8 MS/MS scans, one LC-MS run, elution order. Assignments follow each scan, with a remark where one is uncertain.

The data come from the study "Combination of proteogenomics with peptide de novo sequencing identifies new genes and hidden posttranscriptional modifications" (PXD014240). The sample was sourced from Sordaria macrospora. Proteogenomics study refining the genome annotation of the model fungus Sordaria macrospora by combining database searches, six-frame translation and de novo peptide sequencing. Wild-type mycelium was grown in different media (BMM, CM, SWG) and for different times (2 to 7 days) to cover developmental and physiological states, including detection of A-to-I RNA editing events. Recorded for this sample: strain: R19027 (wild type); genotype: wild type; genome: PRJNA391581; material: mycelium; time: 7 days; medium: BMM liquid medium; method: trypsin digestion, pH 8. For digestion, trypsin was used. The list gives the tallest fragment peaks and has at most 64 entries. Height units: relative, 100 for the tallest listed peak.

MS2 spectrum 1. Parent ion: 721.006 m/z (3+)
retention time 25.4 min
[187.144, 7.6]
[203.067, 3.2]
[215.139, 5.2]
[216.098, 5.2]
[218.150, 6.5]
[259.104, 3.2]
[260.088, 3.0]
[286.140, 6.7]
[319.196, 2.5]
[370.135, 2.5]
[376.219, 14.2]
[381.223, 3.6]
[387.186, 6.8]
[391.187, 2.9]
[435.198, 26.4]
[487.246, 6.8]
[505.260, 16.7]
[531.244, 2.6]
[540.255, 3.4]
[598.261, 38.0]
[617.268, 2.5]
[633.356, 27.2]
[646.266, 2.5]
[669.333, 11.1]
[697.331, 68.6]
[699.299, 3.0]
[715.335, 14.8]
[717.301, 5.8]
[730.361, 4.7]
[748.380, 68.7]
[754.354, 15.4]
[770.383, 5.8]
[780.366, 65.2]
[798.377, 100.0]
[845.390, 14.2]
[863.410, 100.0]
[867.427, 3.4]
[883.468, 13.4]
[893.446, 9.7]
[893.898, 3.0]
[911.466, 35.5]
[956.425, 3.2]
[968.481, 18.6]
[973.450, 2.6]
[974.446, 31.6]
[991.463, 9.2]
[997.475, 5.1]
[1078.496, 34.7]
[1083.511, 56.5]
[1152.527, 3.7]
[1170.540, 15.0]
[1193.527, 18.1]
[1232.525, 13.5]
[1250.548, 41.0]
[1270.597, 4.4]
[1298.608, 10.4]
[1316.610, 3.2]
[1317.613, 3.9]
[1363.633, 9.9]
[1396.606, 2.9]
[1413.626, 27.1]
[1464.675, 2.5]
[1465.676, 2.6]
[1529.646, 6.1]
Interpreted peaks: 218.150 [y2 +AK], 319.196 [y3 +T], 376.219 [y4 +G], 505.260 [y5 +E], 633.356 [y6 +K], 748.380 [y7 +D], 863.410 [y8 +N[Deamidated]], 991.463 [y9 +Q], 1078.496 [y10 +S], 1193.527 [y11 +D], 1250.548 [y12 +G], 1363.633 [y13 +L], 1464.675 [y14 +T], 435.198 [b3 +RYD], 598.261 [b4 +Y], 697.331 [b5 +V], 798.377 [b6 +T], 911.466 [b7 +L], 968.481 [b8 +G], 1083.511 [b9 +D], 1170.540 [b10 +S], 1298.608 [b11 +Q], 1413.626 [b12 +N[Deamidated]], 487.246 [y5-H2O], 973.450 [y9-H2O], 974.446 [y9-NH3], 531.244 [y10-NH3++], 617.268 [y12-NH3++], 780.366 [b6-H2O], 893.446 [b7-H2O], 1152.527 [b10-H2O], 1396.606 [b12-NH3], 669.333 [a5], 770.383 [a6], 883.468 [a7], 1270.597 [a11], 715.335 [precursor-NH3+++], 187.144 [int TL-CO], 203.067 [int DS], 215.139 [int TL], 216.098 [int SQ], 260.088 [int GDS], 286.140 [int LGD], 387.186 [int TLGD], 1465.676 [y14 isotope]
Proposed peptide: RYDYVTLGDSQN[Deamidated]DKEGTAK - secure
Modifications: deamidation on N12
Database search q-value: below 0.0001
Organism: Sordaria macrospora
Neutral mass: 2159.996 Da
Order taken from the database: R1-D3, A18-K19

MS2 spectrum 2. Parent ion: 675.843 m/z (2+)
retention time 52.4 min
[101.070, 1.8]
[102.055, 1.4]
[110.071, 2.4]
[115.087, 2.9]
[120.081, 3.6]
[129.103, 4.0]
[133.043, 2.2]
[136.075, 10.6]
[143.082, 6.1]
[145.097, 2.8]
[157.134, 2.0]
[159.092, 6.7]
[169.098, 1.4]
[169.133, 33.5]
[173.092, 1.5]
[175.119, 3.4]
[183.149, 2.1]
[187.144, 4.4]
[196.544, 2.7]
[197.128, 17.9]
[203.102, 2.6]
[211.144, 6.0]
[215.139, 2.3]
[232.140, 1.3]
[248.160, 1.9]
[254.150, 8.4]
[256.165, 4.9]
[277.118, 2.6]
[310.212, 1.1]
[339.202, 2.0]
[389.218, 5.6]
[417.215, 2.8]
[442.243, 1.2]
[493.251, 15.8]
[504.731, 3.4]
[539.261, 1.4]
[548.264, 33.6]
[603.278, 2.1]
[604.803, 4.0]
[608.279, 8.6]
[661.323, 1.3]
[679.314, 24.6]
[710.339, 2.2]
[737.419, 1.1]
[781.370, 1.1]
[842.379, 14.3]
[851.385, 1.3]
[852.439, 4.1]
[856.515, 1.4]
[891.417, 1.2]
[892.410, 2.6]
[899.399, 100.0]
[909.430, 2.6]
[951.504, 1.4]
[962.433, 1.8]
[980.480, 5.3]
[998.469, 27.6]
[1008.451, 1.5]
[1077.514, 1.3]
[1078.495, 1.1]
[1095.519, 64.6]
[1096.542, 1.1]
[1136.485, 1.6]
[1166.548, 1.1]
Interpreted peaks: 175.119 [y1 +R], 232.140 [y2 +G], 493.251 [y4 +FN], 608.279 [y5 +D], 679.314 [y6 +A], 842.379 [y7 +Y], 899.399 [y8 +G], 998.469 [y9 +V], 1095.519 [y10 +P], 548.264 [y10++], 604.803 [y11++ +L], 143.082 [b2 +AA], 256.165 [b3 +L], 1077.514 [y10-H2O], 1078.495 [y10-NH3], 539.261 [y10-H2O++], 115.087 [a2], 169.133 [int PV-CO], 183.149 [int LP-CO], 197.128 [int PV], 211.144 [int LP], 254.150 [int PVG], 310.212 [int LPV], 417.215 [int PVGY], 603.278 [int PVGYAD], 120.081 [F immonium], 136.075 [Y immonium]
Proposed peptide: AALPVGYADFNGR - secure
Modifications: none
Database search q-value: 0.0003
Organism: Sordaria macrospora
Neutral mass: 1349.671 Da
Order taken from the database: F10-N11

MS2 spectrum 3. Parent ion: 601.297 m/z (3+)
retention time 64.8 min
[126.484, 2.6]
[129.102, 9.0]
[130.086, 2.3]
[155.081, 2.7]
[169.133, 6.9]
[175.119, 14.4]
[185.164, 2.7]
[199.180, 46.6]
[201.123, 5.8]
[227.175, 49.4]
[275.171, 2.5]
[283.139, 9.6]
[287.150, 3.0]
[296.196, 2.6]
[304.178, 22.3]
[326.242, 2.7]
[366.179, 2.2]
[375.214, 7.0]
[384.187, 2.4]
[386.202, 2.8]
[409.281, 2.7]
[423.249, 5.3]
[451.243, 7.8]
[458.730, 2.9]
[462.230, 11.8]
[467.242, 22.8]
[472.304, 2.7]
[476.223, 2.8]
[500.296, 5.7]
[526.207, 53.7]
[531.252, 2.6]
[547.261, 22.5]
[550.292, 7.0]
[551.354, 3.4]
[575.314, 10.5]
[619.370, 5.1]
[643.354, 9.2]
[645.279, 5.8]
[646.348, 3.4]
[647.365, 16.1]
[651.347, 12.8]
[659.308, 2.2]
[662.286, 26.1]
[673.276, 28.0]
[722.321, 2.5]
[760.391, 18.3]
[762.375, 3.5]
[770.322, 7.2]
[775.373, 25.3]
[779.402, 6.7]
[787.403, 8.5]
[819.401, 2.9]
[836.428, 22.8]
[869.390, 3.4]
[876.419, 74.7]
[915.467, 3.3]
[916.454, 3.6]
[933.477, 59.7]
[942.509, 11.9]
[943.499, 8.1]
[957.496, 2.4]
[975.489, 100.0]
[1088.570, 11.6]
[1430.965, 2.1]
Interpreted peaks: 275.171 [y2 +QK], 550.292 [y4 +FQ], 651.347 [y5 +T], 779.402 [y6 +Q], 836.428 [y7 +G], 933.477 [y8 +P], 467.242 [y8++], 526.207 [b4], 673.276 [b5 +F], 770.322 [b6 +P], 869.390 [b7 +V], 129.102 [y1-H2O], 130.086 [y1-NH3], 386.202 [y3-NH3], 762.375 [y6-NH3], 819.401 [y7-NH3], 915.467 [y8-H2O], 916.454 [y8-NH3], 458.730 [y8-NH3++], 645.279 [a5], 283.139 [int PGQ], 375.214 [int AFR], 384.187 [int PGQT], 451.243 [int FRF], 500.296 [int RFPV], 531.252 [int PGQTF]
Proposed peptide: C[Trioxidation]AFRFPVPGQTFQQK - favoured
Neutral mass: 1800.869 Da

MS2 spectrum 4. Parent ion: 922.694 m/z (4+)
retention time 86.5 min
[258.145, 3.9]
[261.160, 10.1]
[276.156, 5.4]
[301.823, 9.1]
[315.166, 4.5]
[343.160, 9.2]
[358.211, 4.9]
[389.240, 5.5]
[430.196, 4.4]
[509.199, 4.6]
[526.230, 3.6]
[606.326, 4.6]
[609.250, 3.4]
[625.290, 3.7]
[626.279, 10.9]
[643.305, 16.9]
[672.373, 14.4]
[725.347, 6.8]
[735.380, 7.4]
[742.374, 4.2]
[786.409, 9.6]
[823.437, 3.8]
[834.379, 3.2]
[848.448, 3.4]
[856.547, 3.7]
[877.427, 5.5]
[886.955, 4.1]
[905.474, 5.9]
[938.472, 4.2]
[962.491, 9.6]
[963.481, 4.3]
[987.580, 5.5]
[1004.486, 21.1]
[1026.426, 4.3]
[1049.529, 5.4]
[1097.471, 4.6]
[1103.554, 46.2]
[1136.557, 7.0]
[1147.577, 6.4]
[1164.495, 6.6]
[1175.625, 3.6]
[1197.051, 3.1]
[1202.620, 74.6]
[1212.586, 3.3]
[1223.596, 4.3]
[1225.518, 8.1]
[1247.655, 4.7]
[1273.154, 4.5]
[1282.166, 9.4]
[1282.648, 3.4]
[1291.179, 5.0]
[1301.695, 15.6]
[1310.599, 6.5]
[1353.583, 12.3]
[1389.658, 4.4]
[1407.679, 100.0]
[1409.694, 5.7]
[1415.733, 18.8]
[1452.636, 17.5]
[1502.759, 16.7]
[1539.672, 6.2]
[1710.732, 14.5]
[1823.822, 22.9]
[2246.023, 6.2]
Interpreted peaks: 358.211 [y3 +NPK], 606.326 [y5 +TF], 735.380 [y6 +E], 848.448 [y7 +I], 905.474 [y8 +G], 962.491 [y9 +G], 1049.529 [y10 +S], 1136.557 [y11 +S], 1223.596 [y12 +S], 1310.599 [y13 +S], 1407.679 [y14 +P], 1026.426 [b8], 1097.471 [b9 +A], 1225.518 [b10 +Q], 1353.583 [b11 +Q], 1452.636 [b12 +V], 1539.672 [b13 +S], 1710.732 [b15 +GN], 1823.822 [b16 +I], 1389.658 [y14-H2O], 1502.759 [y15-H2O], 258.145 [int IGS], 315.166 [int QVS]
Proposed peptide: M[Oxidation]LD[Dehydrated]DFDKYAQQVSGNIGSSLIPSSSSGGIETFNPK - outside chance; alternatively M[Oxidation]LDD[Dehydrated]FDKYAQQVSGNIGSSLIPSSSSGGIETFNPK - outside chance; alternatively M[Oxidation]LDDFD[Dehydrated]KYAQQVSGNIGSSLIPSSSSGGIETFNPK - outside chance
The peaks do not settle the modification site.
Organism: Sordaria macrospora
Neutral mass: 3686.747 Da

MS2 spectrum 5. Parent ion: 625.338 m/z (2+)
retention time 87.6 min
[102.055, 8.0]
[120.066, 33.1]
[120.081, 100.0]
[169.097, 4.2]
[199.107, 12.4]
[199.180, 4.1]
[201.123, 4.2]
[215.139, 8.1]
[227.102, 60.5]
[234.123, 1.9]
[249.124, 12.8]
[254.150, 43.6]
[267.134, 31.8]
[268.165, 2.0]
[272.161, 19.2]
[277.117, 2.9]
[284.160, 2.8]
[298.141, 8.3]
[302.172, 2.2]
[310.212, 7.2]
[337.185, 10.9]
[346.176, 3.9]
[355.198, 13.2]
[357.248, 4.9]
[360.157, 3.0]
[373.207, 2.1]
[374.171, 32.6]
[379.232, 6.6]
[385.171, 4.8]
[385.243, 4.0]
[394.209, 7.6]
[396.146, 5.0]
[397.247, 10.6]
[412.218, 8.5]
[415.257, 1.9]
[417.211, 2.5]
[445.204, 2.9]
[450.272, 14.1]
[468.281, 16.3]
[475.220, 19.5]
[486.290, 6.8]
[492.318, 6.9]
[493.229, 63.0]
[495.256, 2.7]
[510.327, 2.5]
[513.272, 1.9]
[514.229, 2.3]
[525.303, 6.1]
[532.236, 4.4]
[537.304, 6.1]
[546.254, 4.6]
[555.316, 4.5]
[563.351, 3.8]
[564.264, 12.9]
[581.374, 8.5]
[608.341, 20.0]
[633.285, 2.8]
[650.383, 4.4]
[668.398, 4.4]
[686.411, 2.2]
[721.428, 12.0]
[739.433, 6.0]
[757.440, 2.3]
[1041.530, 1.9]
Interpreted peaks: 120.066 [y1 +T], 267.134 [y2 +F], 493.229 [y4 +PE], 564.264 [y5 +A], 272.161 [b3 +ASL], 385.243 [b4 +L], 486.290 [b5 +T], 686.411 [b7 +LS], 757.440 [b8 +A], 102.055 [y1-H2O], 249.124 [y2-H2O], 475.220 [y4-H2O], 546.254 [y5-H2O], 633.285 [y6-H2O], 254.150 [b3-H2O], 468.281 [b5-H2O], 581.374 [b6-H2O], 668.398 [b7-H2O], 739.433 [b8-H2O], 357.248 [a4], 169.097 [int AP], 199.107 [int PE-CO], 201.123 [int SL], 215.139 [int LT], 227.102 [int PE], 277.117 [int EF], 284.160 [int TLS-H2O], 298.141 [int APE], 302.172 [int TLS], 373.207 [int TLSA], 374.171 [int PEF], 385.171 [int SAPE], 415.257 [int SLLT], 120.081 [F immonium]
Proposed peptide: ASLLTLSAPEFT - secure
Modifications: none
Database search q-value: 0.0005
Organism: Sordaria macrospora
Neutral mass: 1248.661 Da
Order taken from the database: A1-L3, L6-S7, P9-E10

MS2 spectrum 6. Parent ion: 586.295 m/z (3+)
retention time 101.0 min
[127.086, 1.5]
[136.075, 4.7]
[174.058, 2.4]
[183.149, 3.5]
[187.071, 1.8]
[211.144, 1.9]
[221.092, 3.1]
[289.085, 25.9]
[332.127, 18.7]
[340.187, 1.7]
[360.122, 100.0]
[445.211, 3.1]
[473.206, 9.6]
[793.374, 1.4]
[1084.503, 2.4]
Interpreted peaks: 1084.503 [y7], 221.092 [b2 +YG], 136.075 [Y immonium]
Proposed peptide: YGLPLEFVC[Glutathione]ALVK - outside chance
Neutral mass: 1755.863 Da

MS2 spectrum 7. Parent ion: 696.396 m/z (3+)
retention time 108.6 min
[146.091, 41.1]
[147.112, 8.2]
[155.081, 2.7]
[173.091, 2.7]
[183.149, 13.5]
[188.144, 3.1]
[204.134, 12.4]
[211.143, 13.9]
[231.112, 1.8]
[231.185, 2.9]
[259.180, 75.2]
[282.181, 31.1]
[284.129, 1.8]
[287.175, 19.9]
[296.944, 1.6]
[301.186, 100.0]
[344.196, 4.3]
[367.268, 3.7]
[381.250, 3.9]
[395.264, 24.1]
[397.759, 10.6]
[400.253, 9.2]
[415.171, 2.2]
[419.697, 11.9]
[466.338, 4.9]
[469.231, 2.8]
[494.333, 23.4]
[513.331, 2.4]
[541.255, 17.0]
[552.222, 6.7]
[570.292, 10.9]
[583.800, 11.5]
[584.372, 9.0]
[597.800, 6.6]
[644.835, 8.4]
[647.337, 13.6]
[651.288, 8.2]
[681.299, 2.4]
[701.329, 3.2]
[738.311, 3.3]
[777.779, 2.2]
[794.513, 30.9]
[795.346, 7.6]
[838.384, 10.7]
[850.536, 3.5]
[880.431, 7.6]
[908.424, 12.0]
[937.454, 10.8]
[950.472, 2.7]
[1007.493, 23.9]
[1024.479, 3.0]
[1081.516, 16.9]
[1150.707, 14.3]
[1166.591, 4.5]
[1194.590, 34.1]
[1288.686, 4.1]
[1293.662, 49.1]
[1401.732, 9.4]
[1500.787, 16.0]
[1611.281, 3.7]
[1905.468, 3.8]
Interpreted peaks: 147.112 [y1 +K], 204.134 [y2 +G], 301.186 [y3 +P], 400.253 [y4 +V], 513.331 [y5 +L], 584.372 [y6 +A], 794.513 [y8 +PL], 397.759 [y8++], 1150.707 [y12], 287.175 [b2 +[Delta:H(2)C(2)]-IF], 344.196 [b3 +G], 570.292 [b5 +PE], 701.329 [b6 +M], 838.384 [b7 +H], 419.697 [b7++], 937.454 [b8 +V], 469.231 [b8++], 1024.479 [b9 +S], 1081.516 [b10 +G], 541.255 [b10++], 1194.590 [b11 +I], 597.800 [b11++], 1293.662 [b12 +V], 647.337 [b12++], 259.180 [a2], 1166.591 [a11], 155.081 [int GP], 183.149 [int PL-CO], 211.143 [int PL], 282.181 [int PLA], 381.250 [int VPLA], 395.264 [int PLAL], 494.333 [int PLALV], 681.299 [int PEMHVS]
Proposed peptide: [Delta:H(2)C(2)]-IFGPEMHVSGIVPLALVPGK - probable
Modifications: an acetaldehyde adduct on the N-terminus
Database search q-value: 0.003
Organism: Sordaria macrospora
Neutral mass: 2086.166 Da
Order taken from the database: I1-F2, P4-E5, P13-L14

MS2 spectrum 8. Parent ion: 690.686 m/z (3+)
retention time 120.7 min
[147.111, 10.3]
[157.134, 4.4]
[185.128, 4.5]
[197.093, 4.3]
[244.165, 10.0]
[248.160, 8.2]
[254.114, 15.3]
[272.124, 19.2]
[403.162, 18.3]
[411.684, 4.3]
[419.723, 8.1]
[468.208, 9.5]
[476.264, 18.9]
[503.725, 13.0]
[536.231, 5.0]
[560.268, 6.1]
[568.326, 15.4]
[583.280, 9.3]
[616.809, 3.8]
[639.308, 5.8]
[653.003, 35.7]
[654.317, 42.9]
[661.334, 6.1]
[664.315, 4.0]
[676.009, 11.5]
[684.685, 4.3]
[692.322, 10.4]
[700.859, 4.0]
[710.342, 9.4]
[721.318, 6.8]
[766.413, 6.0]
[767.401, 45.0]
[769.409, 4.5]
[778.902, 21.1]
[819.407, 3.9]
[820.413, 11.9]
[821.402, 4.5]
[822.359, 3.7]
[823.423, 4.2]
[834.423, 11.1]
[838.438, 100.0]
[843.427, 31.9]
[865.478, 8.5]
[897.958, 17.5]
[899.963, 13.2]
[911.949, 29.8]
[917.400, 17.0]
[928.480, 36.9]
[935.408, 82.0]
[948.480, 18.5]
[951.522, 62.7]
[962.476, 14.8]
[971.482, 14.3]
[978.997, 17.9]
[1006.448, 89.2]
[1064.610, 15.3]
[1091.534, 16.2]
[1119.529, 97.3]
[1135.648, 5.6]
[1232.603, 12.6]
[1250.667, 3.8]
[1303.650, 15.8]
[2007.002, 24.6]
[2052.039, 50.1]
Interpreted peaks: no ion series assigned
Proposed peptide: unidentified
Neutral mass: 2069.036 Da